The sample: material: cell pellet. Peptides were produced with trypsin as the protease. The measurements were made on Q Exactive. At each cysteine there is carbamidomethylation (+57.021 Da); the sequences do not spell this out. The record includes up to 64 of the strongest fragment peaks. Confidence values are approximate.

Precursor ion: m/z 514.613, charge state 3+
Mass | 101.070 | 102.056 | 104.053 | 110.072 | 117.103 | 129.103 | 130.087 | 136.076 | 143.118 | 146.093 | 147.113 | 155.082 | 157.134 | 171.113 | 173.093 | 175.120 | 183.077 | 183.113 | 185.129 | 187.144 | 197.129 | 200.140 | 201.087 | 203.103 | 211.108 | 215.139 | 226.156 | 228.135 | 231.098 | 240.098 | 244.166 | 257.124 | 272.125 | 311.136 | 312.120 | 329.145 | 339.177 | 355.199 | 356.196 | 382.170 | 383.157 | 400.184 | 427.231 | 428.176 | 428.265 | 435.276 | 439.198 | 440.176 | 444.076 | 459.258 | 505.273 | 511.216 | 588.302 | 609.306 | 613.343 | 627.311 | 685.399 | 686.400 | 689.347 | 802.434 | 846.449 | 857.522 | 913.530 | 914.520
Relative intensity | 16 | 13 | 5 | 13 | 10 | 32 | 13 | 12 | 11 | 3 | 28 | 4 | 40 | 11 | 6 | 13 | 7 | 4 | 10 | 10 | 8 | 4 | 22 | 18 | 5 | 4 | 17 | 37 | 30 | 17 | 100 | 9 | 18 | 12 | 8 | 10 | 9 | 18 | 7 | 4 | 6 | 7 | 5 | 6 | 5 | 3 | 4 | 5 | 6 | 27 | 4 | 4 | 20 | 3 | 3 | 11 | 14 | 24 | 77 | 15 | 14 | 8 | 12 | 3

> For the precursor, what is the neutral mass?
From (m/z − 1.00728) × 3 we get 1540.817 Da.

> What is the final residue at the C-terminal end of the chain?
That is lysine (K).

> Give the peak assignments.
147.11,y1
244.17,y2
459.26,y4
588.30,y5
689.35,y6
802.43,y7
228.14,b2
356.20,b3
427.23,b4
627.31,b6
129.10,y1-H2O
130.09,y1-NH3
226.16,y2-H2O
355.20,y3-NH3
211.11,b2-NH3
609.31,b6-H2O
200.14,a2
157.13,internal AL-CO
173.09,internal AE-CO
183.08,internal AE-H2O
185.13,internal AL
187.14,internal IT-CO
197.13,internal IT-H2O
201.09,internal AE
203.10,internal TE-CO
215.14,internal IT
231.10,internal TE
257.12,internal QQ
272.13,internal AEA
311.14,internal QAE-H2O
329.15,internal QAE
400.18,internal QAEA
101.07,Imm-Q
102.06,Imm-E

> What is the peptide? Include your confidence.
  VQQAEALITESQPK: very strong

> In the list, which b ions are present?
b2, b3, b4 and b6.

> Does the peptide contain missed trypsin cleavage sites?
None.

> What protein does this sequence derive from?
V-type ATP synthase subunit I (HMPREF9195_00226, A0AA87TFG3, Treponema medium), residues 52 to 65.